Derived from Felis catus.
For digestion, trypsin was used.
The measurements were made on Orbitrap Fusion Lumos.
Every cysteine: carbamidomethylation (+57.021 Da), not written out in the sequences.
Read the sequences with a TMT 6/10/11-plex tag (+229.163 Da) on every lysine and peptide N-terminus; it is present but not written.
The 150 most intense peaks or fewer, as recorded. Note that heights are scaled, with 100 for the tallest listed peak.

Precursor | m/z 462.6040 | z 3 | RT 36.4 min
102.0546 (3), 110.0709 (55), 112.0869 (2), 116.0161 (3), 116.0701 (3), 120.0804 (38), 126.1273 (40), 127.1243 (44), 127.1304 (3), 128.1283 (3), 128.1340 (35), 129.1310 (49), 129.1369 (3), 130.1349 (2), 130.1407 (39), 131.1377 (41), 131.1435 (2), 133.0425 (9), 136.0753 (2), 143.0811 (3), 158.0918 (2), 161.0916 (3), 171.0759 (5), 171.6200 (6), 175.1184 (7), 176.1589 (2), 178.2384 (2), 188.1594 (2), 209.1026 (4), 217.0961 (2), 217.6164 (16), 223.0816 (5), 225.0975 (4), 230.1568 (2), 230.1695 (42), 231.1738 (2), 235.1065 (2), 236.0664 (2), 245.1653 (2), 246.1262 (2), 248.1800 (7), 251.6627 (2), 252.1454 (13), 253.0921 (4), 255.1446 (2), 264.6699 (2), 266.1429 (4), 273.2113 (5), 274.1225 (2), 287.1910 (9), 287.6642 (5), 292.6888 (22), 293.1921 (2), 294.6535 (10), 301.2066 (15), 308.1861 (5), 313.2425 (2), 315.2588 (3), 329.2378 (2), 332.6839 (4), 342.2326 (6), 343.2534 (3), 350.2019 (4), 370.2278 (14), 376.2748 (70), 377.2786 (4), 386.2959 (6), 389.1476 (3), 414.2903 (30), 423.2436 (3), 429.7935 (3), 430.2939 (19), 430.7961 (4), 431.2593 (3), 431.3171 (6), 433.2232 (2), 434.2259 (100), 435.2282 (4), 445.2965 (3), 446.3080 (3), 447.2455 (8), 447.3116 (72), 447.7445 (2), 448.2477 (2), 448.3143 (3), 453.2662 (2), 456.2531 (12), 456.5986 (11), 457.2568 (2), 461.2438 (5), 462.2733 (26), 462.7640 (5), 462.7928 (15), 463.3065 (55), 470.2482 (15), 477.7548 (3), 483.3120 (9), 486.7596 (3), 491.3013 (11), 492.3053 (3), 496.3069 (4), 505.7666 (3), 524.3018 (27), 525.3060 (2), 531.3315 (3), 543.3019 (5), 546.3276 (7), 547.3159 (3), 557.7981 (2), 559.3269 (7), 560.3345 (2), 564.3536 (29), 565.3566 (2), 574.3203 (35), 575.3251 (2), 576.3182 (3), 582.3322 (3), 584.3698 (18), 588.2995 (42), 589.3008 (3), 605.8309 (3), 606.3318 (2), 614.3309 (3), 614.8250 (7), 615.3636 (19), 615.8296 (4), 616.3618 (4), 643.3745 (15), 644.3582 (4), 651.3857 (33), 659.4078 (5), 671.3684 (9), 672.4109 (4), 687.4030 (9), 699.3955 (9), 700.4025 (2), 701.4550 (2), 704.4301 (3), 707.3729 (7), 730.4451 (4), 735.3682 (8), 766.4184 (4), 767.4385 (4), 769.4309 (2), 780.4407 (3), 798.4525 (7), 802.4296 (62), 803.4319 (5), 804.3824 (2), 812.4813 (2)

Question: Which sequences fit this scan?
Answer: {"AICLDHAK": 0.99}

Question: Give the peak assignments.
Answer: 110.07 = Imm-H, 126.13 = reporter, 127.12 = reporter, 127.13 = reporter, 128.13 = reporter, 128.13 = reporter, 129.13 = reporter, 129.14 = reporter, 130.13 = reporter, 130.14 = reporter, 131.14 = reporter, 131.14 = reporter, 133.04 = Imm-C(cam), 209.10 = HA internal, 225.10 = DH-CO internal, 230.17 = cleaved tag, 231.17 = cleaved tag 13C, 246.13 = IC-CO internal, 253.09 = DH internal, 273.21 = a1, 274.12 = IC internal, 292.69 = y3 2+, 293.19 = y3 2+ 13C, 301.21 = b1, 350.20 = y4 2+, 376.27 = y1, 377.28 = y1 13C, 386.30 = a2, 389.15 = CLD internal, 414.29 = b2, 447.31 = y2, 448.31 = y2 13C, 456.60 = precursor-H2O 3+, 470.25 = b6 2+, 477.75 = y6-H2O 2+, 486.76 = y6 2+, 505.77 = b7 2+, 543.30 = y7 2+, 546.33 = a3, 574.32 = b3, 575.33 = b3 13C, 584.37 = y3, 659.41 = a4, 687.40 = b4, 699.40 = y4, 700.40 = y4 13C, 802.43 = b5, 803.43 = b5 13C, 812.48 = y5

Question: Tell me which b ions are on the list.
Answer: b1, b2, b3, b4, b5, b6 and b7.